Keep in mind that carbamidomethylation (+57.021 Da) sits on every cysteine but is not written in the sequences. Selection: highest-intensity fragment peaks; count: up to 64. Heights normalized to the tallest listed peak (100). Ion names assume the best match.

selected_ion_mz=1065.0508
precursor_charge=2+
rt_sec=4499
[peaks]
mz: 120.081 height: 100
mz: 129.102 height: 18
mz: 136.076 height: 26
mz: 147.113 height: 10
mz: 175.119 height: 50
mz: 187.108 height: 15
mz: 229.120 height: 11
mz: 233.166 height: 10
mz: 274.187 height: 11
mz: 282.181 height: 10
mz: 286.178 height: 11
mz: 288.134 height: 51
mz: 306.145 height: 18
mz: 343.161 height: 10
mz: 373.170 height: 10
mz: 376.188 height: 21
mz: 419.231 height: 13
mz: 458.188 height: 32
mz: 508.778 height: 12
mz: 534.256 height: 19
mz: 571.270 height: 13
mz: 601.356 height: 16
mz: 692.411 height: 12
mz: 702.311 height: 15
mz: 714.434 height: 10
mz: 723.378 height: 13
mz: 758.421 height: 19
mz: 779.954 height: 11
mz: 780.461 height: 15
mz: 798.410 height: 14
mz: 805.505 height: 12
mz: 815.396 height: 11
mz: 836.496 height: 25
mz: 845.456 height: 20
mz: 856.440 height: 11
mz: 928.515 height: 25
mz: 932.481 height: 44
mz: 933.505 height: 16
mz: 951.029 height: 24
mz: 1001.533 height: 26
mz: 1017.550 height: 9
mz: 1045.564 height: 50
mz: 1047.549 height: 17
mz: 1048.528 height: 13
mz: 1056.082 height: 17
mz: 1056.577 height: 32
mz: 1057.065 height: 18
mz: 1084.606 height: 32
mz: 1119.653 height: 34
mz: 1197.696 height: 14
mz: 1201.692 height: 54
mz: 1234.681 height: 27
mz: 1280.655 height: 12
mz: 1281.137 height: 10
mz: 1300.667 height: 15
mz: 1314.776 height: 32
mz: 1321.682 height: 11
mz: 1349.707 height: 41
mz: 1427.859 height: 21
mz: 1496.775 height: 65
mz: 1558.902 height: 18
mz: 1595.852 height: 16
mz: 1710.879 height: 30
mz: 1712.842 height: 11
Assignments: 175.119 [y1 +R] | 692.411 [y5] | 1119.653 [y9] | 1234.681 [y10 +D] | 1349.707 [y11 +D] | 1496.775 [y12 +F] | 306.145 [b3 +ASF] | 288.134 [b3-H2O] | 376.188 [internal DIF] | 120.081 [imm F] | 136.076 [imm Y]
Best hit: ASFVDIFDDGEKLQLYLR [very likely, 90%]
Modified residues: none | Monoisotopic mass: 2128.0841 Da | Cleavages seen: 7 of 17 | Observed mass: 2128.087 Da | Residues the ladder does not order: A1-F3, V4-I6, G10-L13, Q14-L17

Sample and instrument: Recorded for this sample: organism: Metallosphaera javensis; material: whole cells; treatment: none (host monoculture). The sample was digested using trypsin. The instrument in this experiment was Orbitrap Exploris 480; ions were fragmented by HCD.